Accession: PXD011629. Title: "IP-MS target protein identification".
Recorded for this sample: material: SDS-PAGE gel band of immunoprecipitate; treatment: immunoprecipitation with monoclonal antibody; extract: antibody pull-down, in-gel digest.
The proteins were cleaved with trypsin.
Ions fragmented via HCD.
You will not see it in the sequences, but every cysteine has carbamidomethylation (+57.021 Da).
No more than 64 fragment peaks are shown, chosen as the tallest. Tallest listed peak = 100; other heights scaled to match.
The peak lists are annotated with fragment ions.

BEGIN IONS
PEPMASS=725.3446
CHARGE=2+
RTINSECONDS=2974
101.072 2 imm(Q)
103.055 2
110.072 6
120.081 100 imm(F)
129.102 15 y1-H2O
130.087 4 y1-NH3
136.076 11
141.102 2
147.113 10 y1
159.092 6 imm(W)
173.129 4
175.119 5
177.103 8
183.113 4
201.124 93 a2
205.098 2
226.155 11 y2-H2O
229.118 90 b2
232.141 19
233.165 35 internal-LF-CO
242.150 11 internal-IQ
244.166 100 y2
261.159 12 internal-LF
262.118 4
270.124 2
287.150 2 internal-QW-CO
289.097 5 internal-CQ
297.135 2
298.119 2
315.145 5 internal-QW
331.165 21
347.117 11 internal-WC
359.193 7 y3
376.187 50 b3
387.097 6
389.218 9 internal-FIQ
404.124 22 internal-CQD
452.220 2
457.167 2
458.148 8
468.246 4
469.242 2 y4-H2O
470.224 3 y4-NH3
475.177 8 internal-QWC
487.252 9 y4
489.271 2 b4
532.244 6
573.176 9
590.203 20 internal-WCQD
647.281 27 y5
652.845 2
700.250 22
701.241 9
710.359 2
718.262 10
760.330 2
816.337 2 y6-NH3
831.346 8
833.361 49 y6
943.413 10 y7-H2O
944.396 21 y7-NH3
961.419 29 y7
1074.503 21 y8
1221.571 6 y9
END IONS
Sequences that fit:
1) DLFIQWCQDPK: confident
Modifications: only the fixed ones | Intensity explained: 81% | Bond coverage: 9 of 10 | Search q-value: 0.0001 | Measured neutral mass: 1448.675 Da | Order not fixed by the main ion series: D1-L2